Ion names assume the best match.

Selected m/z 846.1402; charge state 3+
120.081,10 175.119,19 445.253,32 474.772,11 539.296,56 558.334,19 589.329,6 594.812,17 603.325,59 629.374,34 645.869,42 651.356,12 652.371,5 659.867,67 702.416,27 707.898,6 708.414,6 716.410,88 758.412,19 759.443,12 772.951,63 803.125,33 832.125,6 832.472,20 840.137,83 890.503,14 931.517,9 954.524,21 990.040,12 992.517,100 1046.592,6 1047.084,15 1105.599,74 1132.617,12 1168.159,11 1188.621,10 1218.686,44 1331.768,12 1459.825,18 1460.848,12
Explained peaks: {"y1 +R": 175.119, "y5": 445.253, "y6 +L": 558.334, "y7 +A": 629.374, "y8 +E": 758.412, "y10 +FS": 992.517, "y11 +I": 1105.599, "y12 +I": 1218.686, "y13 +I": 1331.768, "y14 +Q": 1459.825, "y21+++": 803.125, "b7++": 474.772, "b8++ +E": 539.296, "b9++ +Q": 603.325, "b10++ +I": 659.867, "b11++ +I": 716.410, "b12++ +I": 772.951, "b15++ +FSE": 954.524, "b16++ +A": 990.040, "b17++ +L": 1046.592, "b7-NH3": 931.517, "b9-NH3": 1188.621, "b9-NH3++": 594.812, "b10-NH3++": 651.356, "b11-NH3++": 707.898, "parent-H2O+++": 840.137, "imm. F": 120.081}
Interpretation: ERRVFLFEQIIIFSEALGGGVR - 0.99
Chemical formula: C117H186N32O31
Calculated monoisotopic mass: 2535.3962 Da
Precursor error: +1.0 ppm
Bond coverage: 12 of 21
Protein's organism: Homo sapiens
Order not fixed by the main ion series: R2-F7, F13-S14, G18-V21

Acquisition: The sample under study is from Homo sapiens. Cleavage enzyme: trypsin. Fragmentation mode: HCD.